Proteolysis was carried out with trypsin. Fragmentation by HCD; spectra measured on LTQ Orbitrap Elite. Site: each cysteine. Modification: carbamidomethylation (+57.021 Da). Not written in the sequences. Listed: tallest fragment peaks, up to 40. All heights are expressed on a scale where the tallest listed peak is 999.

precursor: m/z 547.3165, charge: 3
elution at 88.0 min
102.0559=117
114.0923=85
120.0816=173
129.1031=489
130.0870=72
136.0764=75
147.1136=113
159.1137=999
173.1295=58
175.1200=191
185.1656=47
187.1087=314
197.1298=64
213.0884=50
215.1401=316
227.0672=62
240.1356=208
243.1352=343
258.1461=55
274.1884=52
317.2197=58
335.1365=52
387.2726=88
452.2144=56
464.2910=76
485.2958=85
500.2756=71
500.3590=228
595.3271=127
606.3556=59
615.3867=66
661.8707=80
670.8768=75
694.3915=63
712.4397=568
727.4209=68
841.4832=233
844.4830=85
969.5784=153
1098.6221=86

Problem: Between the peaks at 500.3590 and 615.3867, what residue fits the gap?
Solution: Gap: 115.0277 | Match: aspartate (D) | Residue mass: 115.0269

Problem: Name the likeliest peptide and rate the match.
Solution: SVIELEKEPDIIVR
Confidence in the match: 0.99

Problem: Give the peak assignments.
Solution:
- 159.1137: a2
- 712.4397: y6
- 243.1352: int. IE
- 215.1401: int. IE-28
- 187.1087: b2
- 841.4832: y7
- 500.3590: y4
- 240.1356: int. EK-18
- 175.1200: y1
- 969.5784: y8
- 102.0559: E immonium
- 387.2726: y3
- 1098.6221: y9
- 485.2958: y8^2
- 661.8707: y11-18^2
- 670.8768: y11^2
- 500.2756: int. ELEK
- 727.4209: y12^2
- 615.3867: y5
- 606.3556: y10^2
- 258.1461: int. EK
- 274.1884: y2
- 213.0884: int. PD

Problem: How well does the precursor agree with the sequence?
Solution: Computed m/z 547.3137, giving +5.1 ppm error.

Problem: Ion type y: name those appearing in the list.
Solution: y1, y2, y3, y4, y5, y6, y7, y8, y9, y10, y11 and y12.

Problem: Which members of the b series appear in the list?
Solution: b2.